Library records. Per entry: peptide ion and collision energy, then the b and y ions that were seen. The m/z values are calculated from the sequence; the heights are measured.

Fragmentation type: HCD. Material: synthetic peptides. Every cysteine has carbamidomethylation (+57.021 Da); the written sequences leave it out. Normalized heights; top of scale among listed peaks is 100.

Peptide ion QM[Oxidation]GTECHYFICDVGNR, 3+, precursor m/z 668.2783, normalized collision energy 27
m/z 175.1190 (I 8) (y1)
m/z 276.1013 (I 7) (b2)
m/z 346.1833 (I 20) (y3)
m/z 360.6583 (I 17) (y6++)
m/z 417.2003 (I 7) (y7++)
m/z 430.6549 (I 11) (b7++)
m/z 445.2518 (I 35) (y4)
m/z 512.1866 (I 4) (b8++)
m/z 560.2787 (I 36) (y5)
m/z 563.2130 (I 15) (b5)
m/z 585.7208 (I 6) (b9++)
m/z 640.7957 (I 10) (y10++)
m/z 720.3093 (I 100) (y6)
m/z 720.8110 (I 18) (y11++)
m/z 785.3323 (I 13) (y12++)
m/z 833.3934 (I 47) (y7)
m/z 835.8561 (I 11) (y13++)
m/z 864.3669 (I 78) (y14++)
m/z 937.8846 (I 7) (y15++)
m/z 980.4619 (I 51) (y8)
m/z 1143.5251 (I 21) (y9)

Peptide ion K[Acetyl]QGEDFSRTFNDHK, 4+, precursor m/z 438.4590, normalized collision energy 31
m/z 142.5895 (I 8) (y2++)
m/z 147.1128 (I 28) (y1)
m/z 200.1030 (I 2) (y3++)
m/z 284.1717 (I 75) (y2)
m/z 299.1714 (I 80) (b2)
m/z 335.5018 (I 2) (y8+++)
m/z 356.1928 (I 46) (b3)
m/z 381.1825 (I 7) (y6++)
m/z 384.5246 (I 7) (y9+++)
m/z 399.1987 (I 12) (y3)
m/z 459.2330 (I 8) (y7++)
m/z 485.2354 (I 38) (b4)
m/z 495.7356 (I 3) (b8++)
m/z 502.7491 (I 100) (y8++)
m/z 513.2416 (I 20) (y4)
m/z 546.2595 (I 5) (b9++)
m/z 576.2833 (I 53) (y9++)
m/z 600.2624 (I 40) (b5)
m/z 633.7968 (I 48) (y10++)
m/z 660.3100 (I 6) (y5)
m/z 698.3180 (I 2) (y11++)
m/z 726.8287 (I 2) (y12++)
m/z 761.3577 (I 8) (y6)

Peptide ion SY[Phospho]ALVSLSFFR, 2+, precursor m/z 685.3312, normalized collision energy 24
m/z 175.1190 (I 3) (y1)
m/z 322.1874 (I 4) (y2)
m/z 331.0690 (I 23) (b2)
m/z 402.1061 (I 38) (b3)
m/z 469.2558 (I 7) (y3)
m/z 515.1901 (I 47) (b4)
m/z 556.2878 (I 23) (y4)
m/z 614.2585 (I 24) (b5)
m/z 669.3719 (I 13) (y5)
m/z 701.2906 (I 3) (b6)
m/z 756.4039 (I 100) (y6)
m/z 814.3746 (I 2) (b7)
m/z 855.4723 (I 48) (y7)
m/z 901.4067 (I 1) (b8)
m/z 968.5564 (I 16) (y8)
m/z 1039.5935 (I 21) (y9)

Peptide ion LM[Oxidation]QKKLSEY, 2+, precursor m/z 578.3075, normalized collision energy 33
m/z 182.0812 (I 66) (y1)
m/z 261.1267 (I 45) (b2)
m/z 311.1237 (I 9) (y2)
m/z 379.7333 (I 5) (b6++)
m/z 384.2185 (I 1) (y6++)
m/z 389.1853 (I 12) (b3)
m/z 398.1558 (I 10) (y3)
m/z 423.2493 (I 9) (b7++)
m/z 448.2478 (I 10) (y7++)
m/z 487.7706 (I 39) (b8++)
m/z 517.2803 (I 6) (b4)
m/z 521.7655 (I 100) (y8++)
m/z 639.3348 (I 43) (y5)
m/z 645.3752 (I 20) (b5)
m/z 758.4593 (I 22) (b6)
m/z 767.4298 (I 36) (y6)
m/z 845.4913 (I 10) (b7)
m/z 895.4883 (I 43) (y7)
m/z 974.5339 (I 6) (b8)
m/z 1042.5238 (I 4) (y8)

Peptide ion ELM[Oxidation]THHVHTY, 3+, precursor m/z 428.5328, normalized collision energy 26
m/z 182.0812 (I 52) (y1)
m/z 283.1288 (I 52) (y2)
m/z 397.1906 (I 25) (y6++)
m/z 447.7145 (I 77) (y7++)
m/z 501.2347 (I 23) (b8++)
m/z 521.2322 (I 100) (y8++)
m/z 551.7585 (I 44) (b9++)
m/z 577.7742 (I 13) (y9++)
m/z 656.3151 (I 23) (y5)

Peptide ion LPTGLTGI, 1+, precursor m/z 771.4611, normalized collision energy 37
m/z 132.1019 (I 5) (y1)
m/z 189.1234 (I 8) (y2)
m/z 211.1441 (I 30) (b2)
m/z 290.1711 (I 19) (y3)
m/z 312.1918 (I 11) (b3)
m/z 369.2133 (I 100) (b4)
m/z 403.2551 (I 1) (y4)
m/z 460.2766 (I 1) (y5)
m/z 482.2973 (I 11) (b5)
m/z 561.3243 (I 2) (y6)
m/z 583.3450 (I 3) (b6)
m/z 640.3665 (I 10) (b7)
m/z 658.3770 (I 15) (y7)

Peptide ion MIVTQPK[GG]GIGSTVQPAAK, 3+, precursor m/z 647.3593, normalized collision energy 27
m/z 147.1128 (I 2) (y1)
m/z 245.1318 (I 34) (b2)
m/z 344.2002 (I 9) (b3)
m/z 386.2398 (I 19) (y4)
m/z 445.2479 (I 3) (b4)
m/z 514.2984 (I 4) (y5)
m/z 573.3065 (I 4) (b5)
m/z 613.3668 (I 5) (y6)
m/z 635.8593 (I 2) (y12++)
m/z 684.3857 (I 100) (y13++)
m/z 714.4145 (I 5) (y7)
m/z 748.4150 (I 3) (y14++)
m/z 798.9388 (I 11) (y15++)
m/z 801.4465 (I 5) (y8)
m/z 848.4730 (I 21) (y16++)
m/z 858.4680 (I 25) (y9)
m/z 905.0151 (I 4) (y17++)
m/z 969.5186 (I 2) (b8)
m/z 971.5520 (I 3) (y10)
m/z 1028.5735 (I 12) (y11)
m/z 1270.7114 (I 1) (y12)
m/z 1367.7642 (I 11) (y13)

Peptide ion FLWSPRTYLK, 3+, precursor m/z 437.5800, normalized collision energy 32
m/z 147.1128 (I 55) (y1)
m/z 260.1969 (I 14) (y2)
m/z 261.1598 (I 17) (b2)
m/z 389.2345 (I 28) (y6++)
m/z 423.2602 (I 1) (y3)
m/z 432.7505 (I 33) (y7++)
m/z 524.3079 (I 2) (y4)
m/z 525.7902 (I 95) (y8++)
m/z 582.3322 (I 26) (y9++)
m/z 680.4090 (I 4) (y5)
m/z 777.4617 (I 100) (y6)
m/z 864.4938 (I 89) (y7)
m/z 888.4727 (I 2) (b7)
m/z 1050.5731 (I 10) (y8)

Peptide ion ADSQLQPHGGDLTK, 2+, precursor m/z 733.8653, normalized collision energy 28
m/z 147.1128 (I 6) (y1)
m/z 187.0713 (I 8) (b2)
m/z 248.1605 (I 7) (y2)
m/z 274.1034 (I 3) (b3)
m/z 361.2445 (I 6) (y3)
m/z 402.1619 (I 14) (b4)
m/z 515.2460 (I 19) (b5)
m/z 533.2930 (I 6) (y5)
m/z 590.3144 (I 18) (y6)
m/z 597.3173 (I 1) (y11++)
m/z 640.8333 (I 20) (y12++)
m/z 643.3046 (I 8) (b6)
m/z 698.3468 (I 3) (y13++)
m/z 727.3734 (I 12) (y7)
m/z 824.4261 (I 100) (y8)
m/z 877.4163 (I 4) (b8)
m/z 952.4847 (I 11) (y9)
m/z 1065.5687 (I 16) (y10)
m/z 1106.4861 (I 5) (b11)
m/z 1219.5702 (I 3) (b12)
m/z 1280.6593 (I 2) (y12)
m/z 1320.6179 (I 3) (b13)

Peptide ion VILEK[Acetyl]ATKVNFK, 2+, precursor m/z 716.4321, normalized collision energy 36
m/z 147.1128 (I 73) (y1)
m/z 213.1598 (I 100) (b2)
m/z 294.1812 (I 33) (y2)
m/z 408.2242 (I 11) (y3)
m/z 489.2926 (I 34) (y8++)
m/z 507.2926 (I 15) (y4)
m/z 553.8138 (I 16) (y9++)
m/z 610.3559 (I 31) (y10++)
m/z 635.3875 (I 10) (y5)
m/z 736.4352 (I 28) (y6)
m/z 807.4723 (I 62) (y7)
m/z 977.5778 (I 13) (y8)
m/z 1106.6205 (I 39) (y9)
m/z 1219.7045 (I 34) (y10)

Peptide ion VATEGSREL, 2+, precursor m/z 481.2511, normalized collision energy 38
m/z 132.1019 (I 2) (y1)
m/z 171.1128 (I 33) (b2)
m/z 272.1605 (I 4) (b3)
m/z 417.2456 (I 3) (y3)
m/z 504.2776 (I 9) (y4)
m/z 561.2991 (I 100) (y5)
m/z 690.3417 (I 44) (y6)
m/z 791.3893 (I 75) (y7)
m/z 862.4265 (I 42) (y8)

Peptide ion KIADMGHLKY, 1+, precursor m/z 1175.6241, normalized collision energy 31
m/z 242.1863 (I 8) (b2)
m/z 310.1761 (I 11) (y2)
m/z 423.2602 (I 7) (y3)
m/z 428.2504 (I 6) (b4)
m/z 559.2908 (I 5) (b5)
m/z 560.3191 (I 21) (y4)
m/z 616.3123 (I 11) (b6)
m/z 617.3406 (I 19) (y5)
m/z 748.3810 (I 36) (y6)
m/z 753.3712 (I 89) (b7)
m/z 863.4080 (I 9) (y7)
m/z 866.4553 (I 100) (b8)
m/z 934.4451 (I 14) (y8)
m/z 994.5502 (I 54) (b9)
m/z 1047.5292 (I 5) (y9)